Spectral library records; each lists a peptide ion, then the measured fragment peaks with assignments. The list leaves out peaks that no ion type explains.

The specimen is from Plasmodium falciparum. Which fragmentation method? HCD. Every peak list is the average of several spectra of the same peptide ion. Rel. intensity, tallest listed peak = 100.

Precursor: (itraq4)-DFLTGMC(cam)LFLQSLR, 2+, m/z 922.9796
- 145.11 27.61% (cleaved tag)
- 175.12 44.87% (y1)
- 201.12 20.23% (SL internal)
- 215.14 24.60% (LT internal)
- 242.15 13.54% (LQ internal)
- 260.14 98.34% (b1)
- 375.24 25.05% (y3)
- 379.21 27.91% (a2)
- 407.20 100.00% (b2)
- 492.29 45.09% (a3)
- 503.29 18.92% (y4)
- 520.29 75.73% (b3)
- 603.33 33.03% (b4-H2O)
- 616.38 22.30% (y5)
- 621.33 12.95% (b4)
- 660.35 16.63% (b5-H2O)
- 678.36 38.94% (b5)
- 763.45 22.41% (y6)
- 809.40 20.48% (b6)
- 876.53 19.17% (y7)
- 1036.56 42.16% (y8)
- 1167.61 16.14% (y9)
- 1224.62 71.92% (y10)
- 1325.68 82.62% (y11)
- 1438.76 15.17% (y12)
Estimated confidence: 99%

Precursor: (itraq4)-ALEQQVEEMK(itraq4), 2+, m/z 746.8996
- 101.07 11.42% (imm(Q))
- 102.06 8.56% (imm(E))
- 145.11 57.72% (cleaved tag)
- 188.15 34.24% (a1)
- 200.14 4.50% (QV-CO internal)
- 201.12 4.42% (VE-CO internal)
- 216.15 58.06% (b1)
- 228.13 10.32% (QV internal)
- 229.12 4.22% (VE internal)
- 240.10 8.46% (EQ-H2O internal)
- 257.12 5.62% (QQ internal)
- 258.11 5.40% (EQ internal)
- 291.22 100.00% (y1)
- 301.24 11.15% (a2)
- 329.23 32.29% (b2)
- 371.19 4.47% (LEQ internal)
- 422.26 72.50% (y2)
- 430.28 15.56% (a3)
- 458.27 77.24% (b3)
- 533.29 15.04% (y3-H2O)
- 551.30 39.74% (y3)
- 558.34 9.37% (a4)
- 586.33 66.03% (b4)
- 662.33 14.01% (y4-H2O)
- 680.34 59.79% (y4)
- 686.40 13.31% (a5)
- 714.39 57.78% (b5)
- 737.90 16.33% (prec-H2O++)
- 738.39 31.79% (prec-NH3++)
- 779.41 52.65% (y5)
- 813.46 27.24% (b6)
- 889.46 9.38% (y6-H2O)
- 890.44 17.58% (y6-NH3)
- 907.47 29.14% (y6)
- 942.50 20.94% (b7)
- 1017.52 7.93% (y7-H2O)
- 1018.50 22.49% (y7-NH3)
- 1035.53 32.24% (y7)
- 1071.55 19.58% (b8)
- 1146.56 7.49% (y8-H2O)
- 1164.57 29.25% (y8)
- 1202.59 5.49% (b9)
- 1277.66 25.15% (y9)
Estimated confidence: 99%

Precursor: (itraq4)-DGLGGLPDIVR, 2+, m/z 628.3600
- 145.11 18.53% (cleaved tag)
- 175.12 22.85% (y1)
- 185.09 4.50% (PD-CO internal)
- 213.09 16.31% (PD internal)
- 260.14 13.53% (b1)
- 274.19 5.74% (y2)
- 317.16 10.96% (b2)
- 387.27 100.00% (y3)
- 402.25 70.82% (a3)
- 430.24 26.18% (b3)
- 487.26 23.80% (b4)
- 544.29 52.77% (b5)
- 582.32 14.22% (y5-NH3)
- 599.35 70.92% (y5)
- 619.35 21.42% (prec-H2O++)
- 657.37 54.33% (b6)
- 695.41 3.35% (y6-NH3)
- 712.44 7.73% (y6)
- 769.46 21.09% (y7)
- 826.48 88.50% (y8)
- 869.45 35.52% (b8)
- 996.58 40.50% (y10)
Estimated confidence: 99%